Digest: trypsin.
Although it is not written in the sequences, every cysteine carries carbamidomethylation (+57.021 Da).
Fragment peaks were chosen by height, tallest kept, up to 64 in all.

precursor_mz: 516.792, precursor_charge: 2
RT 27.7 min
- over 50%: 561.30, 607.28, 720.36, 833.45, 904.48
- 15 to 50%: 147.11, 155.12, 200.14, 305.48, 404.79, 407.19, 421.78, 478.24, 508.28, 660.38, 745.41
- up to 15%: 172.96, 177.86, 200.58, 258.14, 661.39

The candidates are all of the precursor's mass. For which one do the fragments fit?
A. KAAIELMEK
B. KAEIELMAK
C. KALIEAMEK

Option C. Counting the matched b and y ions gives 5 for A, 4 for B and 8 for C.

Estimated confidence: 99%
Assigned peaks:
y1: 147.11
y3: 407.19
y4: 478.24
y5: 607.28
y6: 720.36
y7: 833.45
y8: 904.48
b2: 200.14
y2-H2O: 258.14
parent-NH3 2+: 508.28